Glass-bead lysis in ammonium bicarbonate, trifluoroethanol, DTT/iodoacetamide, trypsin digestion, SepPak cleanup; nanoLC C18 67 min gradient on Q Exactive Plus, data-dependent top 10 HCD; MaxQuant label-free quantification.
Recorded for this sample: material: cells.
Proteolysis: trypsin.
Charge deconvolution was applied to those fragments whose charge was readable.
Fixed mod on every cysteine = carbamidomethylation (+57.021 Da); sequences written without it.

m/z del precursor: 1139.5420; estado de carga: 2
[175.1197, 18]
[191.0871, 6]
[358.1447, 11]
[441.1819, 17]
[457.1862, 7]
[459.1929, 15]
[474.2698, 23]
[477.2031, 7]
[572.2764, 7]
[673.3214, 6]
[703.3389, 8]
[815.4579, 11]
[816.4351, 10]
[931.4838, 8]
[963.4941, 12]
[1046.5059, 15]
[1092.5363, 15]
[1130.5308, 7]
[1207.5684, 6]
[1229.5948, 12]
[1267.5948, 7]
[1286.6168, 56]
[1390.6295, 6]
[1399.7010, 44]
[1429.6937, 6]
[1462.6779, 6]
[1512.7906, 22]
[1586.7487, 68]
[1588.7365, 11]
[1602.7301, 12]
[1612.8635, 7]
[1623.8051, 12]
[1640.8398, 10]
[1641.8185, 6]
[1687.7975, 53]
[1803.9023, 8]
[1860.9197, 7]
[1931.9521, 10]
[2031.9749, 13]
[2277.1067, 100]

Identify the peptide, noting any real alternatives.
1. SVCAGYQILGHEFINDLGER - probable, 90%

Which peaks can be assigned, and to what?
* 175.1197 = y_1
* 457.1862 = b_5-18
* 474.2698 = y_4
* 572.2764 = y_5-17
* 703.3389 = y_6
* 816.4351 = y_7
* 963.4941 = y_8
* 1046.5059 = y_18^2
* 1092.5363 = y_9
* 1130.5308 = precursor-18^2
* 1229.5948 = y_10
* 1286.6168 = y_11
* 1399.7010 = y_12
* 1462.6779 = b_13
* 1512.7906 = y_13
* 1623.8051 = y_14-17
* 1640.8398 = y_14
* 1803.9023 = y_15
* 1860.9197 = y_16
* 1931.9521 = y_17